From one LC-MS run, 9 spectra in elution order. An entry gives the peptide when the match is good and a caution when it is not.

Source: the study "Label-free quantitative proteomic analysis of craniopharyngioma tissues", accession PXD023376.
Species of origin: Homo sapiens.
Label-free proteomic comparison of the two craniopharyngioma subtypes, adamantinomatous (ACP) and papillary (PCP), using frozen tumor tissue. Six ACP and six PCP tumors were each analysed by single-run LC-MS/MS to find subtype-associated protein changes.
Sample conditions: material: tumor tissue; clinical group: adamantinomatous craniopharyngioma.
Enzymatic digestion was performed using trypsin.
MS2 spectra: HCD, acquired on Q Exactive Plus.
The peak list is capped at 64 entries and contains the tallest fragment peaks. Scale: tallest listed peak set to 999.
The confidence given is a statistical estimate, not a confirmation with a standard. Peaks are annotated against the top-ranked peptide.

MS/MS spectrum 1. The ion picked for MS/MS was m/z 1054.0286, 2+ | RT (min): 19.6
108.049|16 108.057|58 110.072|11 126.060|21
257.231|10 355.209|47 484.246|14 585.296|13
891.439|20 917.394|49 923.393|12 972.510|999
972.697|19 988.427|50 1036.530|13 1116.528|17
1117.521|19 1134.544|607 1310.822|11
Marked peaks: -
Interpretation: unidentified

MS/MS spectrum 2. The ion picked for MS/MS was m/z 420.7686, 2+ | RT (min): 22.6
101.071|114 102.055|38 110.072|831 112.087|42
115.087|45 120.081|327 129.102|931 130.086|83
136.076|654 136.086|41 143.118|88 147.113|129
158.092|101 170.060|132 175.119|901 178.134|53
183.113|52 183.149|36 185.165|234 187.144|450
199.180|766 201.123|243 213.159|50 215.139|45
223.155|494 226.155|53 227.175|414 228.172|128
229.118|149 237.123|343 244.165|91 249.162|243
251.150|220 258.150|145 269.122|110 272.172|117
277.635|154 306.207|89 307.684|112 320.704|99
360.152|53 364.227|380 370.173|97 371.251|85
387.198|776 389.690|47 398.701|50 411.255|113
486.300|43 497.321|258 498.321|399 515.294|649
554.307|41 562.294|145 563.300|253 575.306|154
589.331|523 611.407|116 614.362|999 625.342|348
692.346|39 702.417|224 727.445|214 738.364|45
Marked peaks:
175.119: y1
387.198: y3
515.294: y4
258.150: y4²⁺
614.362: y5
307.684: y5²⁺
727.445: y6
364.227: y6²⁺
227.175: b2
158.092: y1-NH3
370.173: y3-NH3
199.180: a2
112.087: Imm-R-NH3
Interpretation: ILVKPDR (fair)

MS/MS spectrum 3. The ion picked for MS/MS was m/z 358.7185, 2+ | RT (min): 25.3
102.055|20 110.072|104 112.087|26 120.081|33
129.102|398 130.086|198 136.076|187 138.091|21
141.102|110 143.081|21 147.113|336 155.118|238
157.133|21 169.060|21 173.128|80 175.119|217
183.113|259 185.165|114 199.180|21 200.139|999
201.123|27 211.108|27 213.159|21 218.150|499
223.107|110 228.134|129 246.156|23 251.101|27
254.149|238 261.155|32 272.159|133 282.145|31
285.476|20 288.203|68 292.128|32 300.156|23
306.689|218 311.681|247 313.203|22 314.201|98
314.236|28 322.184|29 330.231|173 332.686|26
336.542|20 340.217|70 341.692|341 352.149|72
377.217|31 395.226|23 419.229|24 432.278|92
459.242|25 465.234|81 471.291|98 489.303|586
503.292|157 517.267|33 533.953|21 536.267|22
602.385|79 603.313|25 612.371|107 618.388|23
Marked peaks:
147.113: y1
218.150: y2
432.278: y4
489.303: y5
602.385: y6
228.134: b2
129.102: y1-H2O
130.086: y1-NH3
201.123: y2-NH3
471.291: y5-H2O
211.108: b2-NH3
200.139: a2
254.149: internal LGT-H2O
272.159: internal LGT
Interpretation: NLGTIAK (good)

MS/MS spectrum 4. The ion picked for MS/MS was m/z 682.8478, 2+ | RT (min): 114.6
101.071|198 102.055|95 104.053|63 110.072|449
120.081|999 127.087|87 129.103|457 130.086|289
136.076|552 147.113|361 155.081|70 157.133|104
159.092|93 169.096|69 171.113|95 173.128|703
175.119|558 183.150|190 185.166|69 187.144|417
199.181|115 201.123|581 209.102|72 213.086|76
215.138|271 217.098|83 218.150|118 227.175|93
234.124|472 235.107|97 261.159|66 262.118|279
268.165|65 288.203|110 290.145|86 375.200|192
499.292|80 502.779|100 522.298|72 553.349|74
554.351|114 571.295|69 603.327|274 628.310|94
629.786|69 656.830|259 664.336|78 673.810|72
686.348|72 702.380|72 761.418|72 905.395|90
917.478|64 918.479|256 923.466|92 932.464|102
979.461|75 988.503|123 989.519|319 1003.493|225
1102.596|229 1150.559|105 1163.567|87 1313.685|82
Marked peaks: -
Interpretation: unassigned

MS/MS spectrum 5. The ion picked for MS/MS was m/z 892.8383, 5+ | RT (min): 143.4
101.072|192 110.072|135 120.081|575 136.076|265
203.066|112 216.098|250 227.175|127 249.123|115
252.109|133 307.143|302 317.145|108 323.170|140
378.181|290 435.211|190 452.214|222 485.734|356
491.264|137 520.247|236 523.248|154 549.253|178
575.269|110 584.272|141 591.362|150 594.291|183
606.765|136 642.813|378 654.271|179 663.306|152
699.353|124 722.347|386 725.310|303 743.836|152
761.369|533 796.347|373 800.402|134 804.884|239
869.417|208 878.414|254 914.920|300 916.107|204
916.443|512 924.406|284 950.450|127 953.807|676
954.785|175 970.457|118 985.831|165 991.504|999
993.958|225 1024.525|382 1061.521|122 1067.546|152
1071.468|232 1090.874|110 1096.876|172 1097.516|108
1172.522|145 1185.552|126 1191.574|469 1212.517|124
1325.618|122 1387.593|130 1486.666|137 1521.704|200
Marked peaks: -
Interpretation: unknown

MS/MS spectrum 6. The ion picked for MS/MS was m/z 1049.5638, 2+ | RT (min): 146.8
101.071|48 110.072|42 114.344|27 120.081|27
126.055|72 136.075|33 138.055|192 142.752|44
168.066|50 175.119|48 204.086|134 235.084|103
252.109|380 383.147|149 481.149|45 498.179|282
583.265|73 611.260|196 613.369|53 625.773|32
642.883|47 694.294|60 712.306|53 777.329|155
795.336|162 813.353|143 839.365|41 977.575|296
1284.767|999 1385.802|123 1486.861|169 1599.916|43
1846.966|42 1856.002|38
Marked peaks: -
Interpretation: no peptide assigned
Part of the spectrum fits: NHMDITTPPLPPVAPEVLR/2 at m/z 1049.06, with y1 175.119, b2 252.109, b3 383.147, b4 498.179, b5 611.260, y5 613.369, b6 712.306, b7 813.353, y9 977.575, y12 1284.767, y14 1486.861

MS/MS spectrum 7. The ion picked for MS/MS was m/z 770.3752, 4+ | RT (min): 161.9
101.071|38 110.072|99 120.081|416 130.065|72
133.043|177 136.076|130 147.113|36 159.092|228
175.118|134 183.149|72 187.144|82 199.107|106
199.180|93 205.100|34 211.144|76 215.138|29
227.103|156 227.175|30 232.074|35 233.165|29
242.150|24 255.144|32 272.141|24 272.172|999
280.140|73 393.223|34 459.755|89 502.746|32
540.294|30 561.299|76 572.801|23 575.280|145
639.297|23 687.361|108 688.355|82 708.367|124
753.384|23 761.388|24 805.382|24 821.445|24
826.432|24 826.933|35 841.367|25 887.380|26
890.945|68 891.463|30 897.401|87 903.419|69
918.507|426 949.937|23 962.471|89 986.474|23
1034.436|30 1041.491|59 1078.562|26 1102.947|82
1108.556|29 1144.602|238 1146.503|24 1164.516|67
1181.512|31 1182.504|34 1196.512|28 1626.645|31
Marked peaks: -
Interpretation: unassigned

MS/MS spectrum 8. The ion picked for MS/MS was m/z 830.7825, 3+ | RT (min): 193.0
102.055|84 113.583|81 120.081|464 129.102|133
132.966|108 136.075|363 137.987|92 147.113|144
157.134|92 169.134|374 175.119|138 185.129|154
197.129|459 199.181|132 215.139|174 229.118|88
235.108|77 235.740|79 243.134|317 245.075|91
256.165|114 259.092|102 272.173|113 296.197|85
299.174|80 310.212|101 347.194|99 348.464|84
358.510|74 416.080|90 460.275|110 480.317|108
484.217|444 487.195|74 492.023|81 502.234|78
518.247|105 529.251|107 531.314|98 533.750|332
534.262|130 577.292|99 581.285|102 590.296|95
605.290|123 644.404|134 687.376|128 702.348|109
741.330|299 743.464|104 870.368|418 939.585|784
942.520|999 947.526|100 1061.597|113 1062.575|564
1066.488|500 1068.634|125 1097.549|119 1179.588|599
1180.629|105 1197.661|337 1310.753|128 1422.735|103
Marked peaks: -
Interpretation: none found

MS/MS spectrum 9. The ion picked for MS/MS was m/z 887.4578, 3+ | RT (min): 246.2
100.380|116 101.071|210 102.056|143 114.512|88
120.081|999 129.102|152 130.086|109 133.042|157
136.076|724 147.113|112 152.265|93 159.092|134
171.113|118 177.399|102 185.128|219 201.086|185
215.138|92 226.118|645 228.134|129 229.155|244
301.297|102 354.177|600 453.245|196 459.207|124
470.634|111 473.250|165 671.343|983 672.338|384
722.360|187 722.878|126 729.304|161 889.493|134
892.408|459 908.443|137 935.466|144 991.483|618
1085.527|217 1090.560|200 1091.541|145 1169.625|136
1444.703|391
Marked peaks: -
Interpretation: unknown